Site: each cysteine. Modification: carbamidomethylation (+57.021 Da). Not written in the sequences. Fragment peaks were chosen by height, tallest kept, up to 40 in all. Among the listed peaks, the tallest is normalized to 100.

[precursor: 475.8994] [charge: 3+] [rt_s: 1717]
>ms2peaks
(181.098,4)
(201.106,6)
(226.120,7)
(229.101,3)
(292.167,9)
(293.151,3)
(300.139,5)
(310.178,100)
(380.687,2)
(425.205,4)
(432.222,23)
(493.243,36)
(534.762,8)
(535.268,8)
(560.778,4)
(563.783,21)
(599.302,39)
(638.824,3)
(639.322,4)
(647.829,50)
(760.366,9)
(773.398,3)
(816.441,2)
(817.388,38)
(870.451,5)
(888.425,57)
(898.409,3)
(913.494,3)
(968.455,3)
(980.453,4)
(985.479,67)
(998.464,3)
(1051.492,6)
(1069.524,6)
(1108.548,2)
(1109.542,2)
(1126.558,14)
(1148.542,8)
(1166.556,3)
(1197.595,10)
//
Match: MPAGPVRYEDYK
Est. probability: 99%
Modifications: none
Formula: C64H96N16O19S
Theoretical neutral mass: 1424.6758 Da
Precursor mass error: +0.4 ppm
Backbone bonds with an ion: 6 of 11
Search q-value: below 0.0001
From protein: NADH-ubiquinone oxidoreductase 49 kDa subunit-like protein (CTHT_0057080, G0SCG0)
Protein's organism: Chaetomium thermophilum
Stretches of unproven order: P5-E9, Y11-K12
Ions assigned: 310.18 is y2, 425.21 is y3, 535.27 is y8++, 1126.56 is y9, 563.78 is y9++, 1197.60 is y10, 599.30 is y10++, 647.83 is y11++, 432.22 is y11+++, 229.10 is b2, 300.14 is b3, 292.17 is y2-H2O, 293.15 is y2-NH3, 1108.55 is y9-H2O, 1109.54 is y9-NH3, 638.82 is y11-H2O++, 201.11 is a2, 226.12 is int(PAG), 760.37 is int(PVRYED), 639.32 is y11-H2O++ M+1

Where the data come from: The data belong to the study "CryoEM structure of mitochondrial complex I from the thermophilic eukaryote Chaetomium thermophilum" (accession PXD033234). Source organism: Thermochaetoides thermophila. Sample conditions: material: purified mitochondrial complex I. Enzyme: trypsin. Acquisition details: instrument Orbitrap Fusion Lumos, fragmentation HCD.